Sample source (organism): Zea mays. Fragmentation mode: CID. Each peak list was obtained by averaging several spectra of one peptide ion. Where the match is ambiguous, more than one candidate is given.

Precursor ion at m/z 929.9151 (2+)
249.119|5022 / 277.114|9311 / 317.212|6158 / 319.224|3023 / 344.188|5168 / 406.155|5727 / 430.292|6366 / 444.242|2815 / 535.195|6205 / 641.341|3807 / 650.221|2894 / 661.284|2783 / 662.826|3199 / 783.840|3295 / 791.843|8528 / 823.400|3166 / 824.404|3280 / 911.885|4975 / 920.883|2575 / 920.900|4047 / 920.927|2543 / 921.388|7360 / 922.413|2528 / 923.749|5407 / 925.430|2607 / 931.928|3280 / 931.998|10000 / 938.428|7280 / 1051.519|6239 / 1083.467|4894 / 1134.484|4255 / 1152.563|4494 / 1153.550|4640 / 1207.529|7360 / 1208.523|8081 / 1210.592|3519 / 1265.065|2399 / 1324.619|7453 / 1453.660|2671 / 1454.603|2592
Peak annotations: 317.212 y3 +AVK; 430.292 y4 +L; 823.400 y7 +DYD; 938.428 y8 +D; 1051.519 y9 +L; 1152.563 y10 +T; 1324.619 y12 +N(deam)G; 662.826 y12^2+; 1453.660 y13 +E; 791.843 y14^2+ +E; 277.114 b2 +FE; 406.155 b3 +E; 535.195 b4 +E; 650.221 b5 +N(deam); 921.388 b8 +GTL; 249.119 a2; 920.900 precursor-H2O^2+; 824.404 y7 isotope; 1153.550 y10 isotope
Potential peptides: {"FEEEN(deam)GTLDDYDLAVK": "99%"}